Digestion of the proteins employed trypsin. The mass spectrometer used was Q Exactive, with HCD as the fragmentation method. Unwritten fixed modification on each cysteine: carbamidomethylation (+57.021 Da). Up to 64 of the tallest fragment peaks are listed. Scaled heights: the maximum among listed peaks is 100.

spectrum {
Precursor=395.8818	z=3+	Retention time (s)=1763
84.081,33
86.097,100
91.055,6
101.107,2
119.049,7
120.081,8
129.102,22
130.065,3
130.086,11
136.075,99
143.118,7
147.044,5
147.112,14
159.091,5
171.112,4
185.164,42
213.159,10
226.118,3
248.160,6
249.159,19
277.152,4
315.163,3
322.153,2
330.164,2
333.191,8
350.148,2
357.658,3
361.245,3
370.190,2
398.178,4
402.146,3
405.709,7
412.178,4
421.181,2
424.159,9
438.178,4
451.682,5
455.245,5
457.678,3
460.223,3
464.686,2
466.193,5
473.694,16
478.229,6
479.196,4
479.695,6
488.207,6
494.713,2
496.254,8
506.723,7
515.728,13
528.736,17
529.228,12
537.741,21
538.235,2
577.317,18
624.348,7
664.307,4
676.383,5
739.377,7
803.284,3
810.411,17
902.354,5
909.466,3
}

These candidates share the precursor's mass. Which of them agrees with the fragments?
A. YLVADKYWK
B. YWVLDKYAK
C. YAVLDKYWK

A, which is YLVADKYWK.

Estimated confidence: 99%
What each peak is: 84.081 imm. K-NH3, 86.097 imm. L/I, 101.107 imm. K, 129.102 y1-H2O, 130.086 y1-NH3, 136.075 imm. Y, 143.118 VA-CO internal, 147.112 y1, 159.091 imm. W, 171.112 VA internal, 185.164 LV-CO internal, 213.159 LV internal, 249.159 a2, 277.152 b2, 315.163 ADK internal, 322.153 YW-CO internal, 333.191 y2, 350.148 YW internal, 370.190 y5^2+, 405.709 y6^2+, 455.245 y7^2+, 478.229 ADKY internal, 496.254 y3, 624.348 y4, 739.377 y5, 810.411 y6